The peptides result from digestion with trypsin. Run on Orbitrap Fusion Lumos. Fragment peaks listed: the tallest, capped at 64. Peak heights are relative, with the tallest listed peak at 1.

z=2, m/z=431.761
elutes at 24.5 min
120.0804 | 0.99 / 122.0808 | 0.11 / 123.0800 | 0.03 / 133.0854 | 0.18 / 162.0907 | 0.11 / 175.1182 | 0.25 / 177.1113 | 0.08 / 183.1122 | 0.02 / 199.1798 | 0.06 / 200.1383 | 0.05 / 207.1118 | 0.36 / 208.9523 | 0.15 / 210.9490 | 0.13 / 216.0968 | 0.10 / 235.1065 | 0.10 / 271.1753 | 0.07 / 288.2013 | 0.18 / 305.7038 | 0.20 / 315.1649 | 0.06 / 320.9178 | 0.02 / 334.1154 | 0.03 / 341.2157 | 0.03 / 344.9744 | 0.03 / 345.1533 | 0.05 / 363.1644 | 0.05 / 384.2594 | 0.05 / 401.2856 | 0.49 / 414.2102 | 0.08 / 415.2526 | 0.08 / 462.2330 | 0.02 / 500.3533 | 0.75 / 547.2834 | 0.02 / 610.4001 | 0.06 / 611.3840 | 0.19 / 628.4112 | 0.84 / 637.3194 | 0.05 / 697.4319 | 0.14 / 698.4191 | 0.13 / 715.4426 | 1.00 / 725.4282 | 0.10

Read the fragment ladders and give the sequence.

The precursor at m/z 431.761 with charge 2+ has a neutral mass of 861.507 Da.

y ions in order from the C-terminus, measured from water plus a proton (19.018):
y1 175.1182: +156.1004 = R
y2 288.2013: +113.0831 = L/I
y3 401.2856: +113.0843 = L/I
y4 500.3533: +99.0677 = V
y5 628.4112: +128.0579 = Q
y6 715.4426: +87.0314 = S
Beyond the last y ion, up to the whole peptide (MH+): 147.07 = F

b series from the N-terminal end, starting value H+ (1.007):
b2 235.1065: +234.0992 = a gap consistent with A + Y, or F + S, or H + P
b3 363.1644: +128.0579 = Q
b4 462.2330: +99.0686 = V
Step from the final b ion to the whole peptide (MH+ - H2O): 382.27 = a gap (residues unknown)

The matched peptide is FSQVLLR, calculated mass 861.507 Da. The masses do not tell L from I, so that choice is not read from the ladders.

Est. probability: 99%
Fragment annotation: 120.0804 is imm F, 175.1182 is y1+, 207.1118 is a2+, 216.0968 is int SQ, 235.1065 is b2+, 271.1753 is y2-NH3+, 288.2013 is y2+, 315.1649 is int SQV, 341.2157 is int QVL, 345.1533 is b3-H2O+, 363.1644 is b3+, 384.2594 is y3-NH3+, 401.2856 is y3+, 462.2330 is b4+, 500.3533 is y4+, 611.3840 is y5-NH3+, 628.4112 is y5+, 697.4319 is y6-H2O+, 698.4191 is y6-NH3+, 715.4426 is y6+